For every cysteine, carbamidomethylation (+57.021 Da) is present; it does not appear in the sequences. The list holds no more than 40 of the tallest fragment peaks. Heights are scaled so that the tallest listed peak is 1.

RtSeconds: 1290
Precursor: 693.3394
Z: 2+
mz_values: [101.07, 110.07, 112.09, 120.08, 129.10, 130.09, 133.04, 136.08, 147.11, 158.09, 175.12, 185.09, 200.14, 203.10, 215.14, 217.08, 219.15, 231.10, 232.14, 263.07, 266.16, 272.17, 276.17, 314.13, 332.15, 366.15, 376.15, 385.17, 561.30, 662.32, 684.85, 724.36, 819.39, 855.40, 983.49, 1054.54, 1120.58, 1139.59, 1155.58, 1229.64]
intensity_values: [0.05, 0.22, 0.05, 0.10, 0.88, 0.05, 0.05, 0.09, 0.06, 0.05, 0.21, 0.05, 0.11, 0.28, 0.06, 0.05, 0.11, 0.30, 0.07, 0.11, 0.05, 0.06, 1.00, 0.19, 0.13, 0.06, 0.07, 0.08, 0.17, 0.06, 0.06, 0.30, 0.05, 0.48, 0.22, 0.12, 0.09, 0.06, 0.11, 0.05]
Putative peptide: TETAKMYAVDTR
Posterior probability: 99%
Modified residues: none; Formula: C58H96N16O21S; Theoretical neutral mass: 1384.6657 Da; Precursor mass error: -1.0 ppm; Backbone bonds with an ion: 8 of 11; Stretches of unproven order: T1-E2, A8-D10
Peak assignments: 112.09 -> imm(R-NH3); 136.08 -> imm(Y); 158.09 -> y1-NH3; 175.12 -> y1; 200.14 -> int AK; 203.10 -> a2; 217.08 -> int DT; 231.10 -> b2; 276.17 -> y2; 314.13 -> b3-H2O; 332.15 -> b3; 366.15 -> int MYA; 385.17 -> b4-H2O; 561.30 -> y5; 662.32 -> b6; 724.36 -> y6; 855.40 -> y7; 983.49 -> y8; 1054.54 -> y9; 1155.58 -> y10

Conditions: The sample: run type: standard. MS/MS fragmentation: HCD. Origin: chemical peptide synthesis.